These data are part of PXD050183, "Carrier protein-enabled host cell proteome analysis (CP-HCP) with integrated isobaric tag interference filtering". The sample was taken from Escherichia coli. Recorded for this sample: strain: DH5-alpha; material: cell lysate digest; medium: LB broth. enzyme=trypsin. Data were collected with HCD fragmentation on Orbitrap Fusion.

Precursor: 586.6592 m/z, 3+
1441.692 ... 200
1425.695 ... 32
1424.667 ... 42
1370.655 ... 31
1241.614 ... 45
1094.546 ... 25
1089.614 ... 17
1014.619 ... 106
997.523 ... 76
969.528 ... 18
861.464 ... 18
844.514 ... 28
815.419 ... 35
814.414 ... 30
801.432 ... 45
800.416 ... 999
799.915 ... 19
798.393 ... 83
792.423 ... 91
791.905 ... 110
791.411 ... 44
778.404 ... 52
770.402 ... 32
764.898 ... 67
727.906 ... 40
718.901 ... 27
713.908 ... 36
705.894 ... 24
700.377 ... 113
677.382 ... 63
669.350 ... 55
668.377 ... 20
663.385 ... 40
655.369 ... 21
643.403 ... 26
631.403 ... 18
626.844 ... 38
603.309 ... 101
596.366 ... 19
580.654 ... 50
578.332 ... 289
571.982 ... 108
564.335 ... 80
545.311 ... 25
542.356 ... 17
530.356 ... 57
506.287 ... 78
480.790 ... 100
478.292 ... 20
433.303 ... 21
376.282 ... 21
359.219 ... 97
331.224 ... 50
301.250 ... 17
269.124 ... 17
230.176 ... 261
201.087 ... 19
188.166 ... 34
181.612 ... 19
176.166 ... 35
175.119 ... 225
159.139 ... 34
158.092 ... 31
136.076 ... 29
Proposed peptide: [TMT6plex]-EFYEK[TMT6plex]PTTER
Estimated confidence: 99%
Mods: a TMT 6/10/11-plex tag on the N-terminus and a TMT 6/10/11-plex tag on K5 | Chemical formula: C74[13C]8H126N16[15N]2O24 | Monoisotopic mass: 1756.9401 Da | Error: +8.9 ppm | Explained intensity: 35% | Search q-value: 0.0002 | From protein: Small ribosomal subunit protein bS21 (rpsU, P68681) | Precursor neutral mass: 1756.956 Da | Residues whose order the peaks leave open: P6-T7
Annotated peaks:
1441.692 ... 200 ?
1425.695 ... 32 ?
1424.667 ... 42 ?
1370.655 ... 31 ?
1241.614 ... 45 ?
1094.546 ... 25 ?
1089.614 ... 17 y7
1014.619 ... 106 ?
997.523 ... 76 ?
969.528 ... 18 ?
861.464 ... 18 ?
844.514 ... 28 ?
815.419 ... 35 ?
814.414 ... 30 ?
801.432 ... 45 ?
800.416 ... 999 ?
799.915 ... 19 ?
798.393 ... 83 b4
792.423 ... 91 b9 2+
791.905 ... 110 ?
791.411 ... 44 ?
778.404 ... 52 ?
770.402 ... 32 a4
764.898 ... 67 ?
727.906 ... 40 b8 2+
718.901 ... 27 b8-H2O 2+
713.908 ... 36 ?
705.894 ... 24 ?
700.377 ... 113 y9 2+
677.382 ... 63 b7 2+
669.350 ... 55 b3
668.377 ... 20 b7-H2O 2+
663.385 ... 40 ?
655.369 ... 21 ?
643.403 ... 26 ?
631.403 ... 18 ?
626.844 ... 38 ?
603.309 ... 101 y5
596.366 ... 19 ?
580.654 ... 50 precursor-H2O 3+
578.332 ... 289 b5 2+
571.982 ... 108 ?
564.335 ... 80 ?
545.311 ... 25 y7 2+
542.356 ... 17 ?
530.356 ... 57 ?
506.287 ... 78 b2
480.790 ... 100 y6 2+
478.292 ... 20 a2
433.303 ... 21 ?
376.282 ... 21 ?
359.219 ... 97 b1
331.224 ... 50 a1
301.250 ... 17 ?
269.124 ... 17 ?
230.176 ... 261 ?
201.087 ... 19 ?
188.166 ... 34 ?
181.612 ... 19 ?
176.166 ... 35 ?
175.119 ... 225 y1
159.139 ... 34 ?
158.092 ... 31 y1-NH3
136.076 ... 29 immonium Y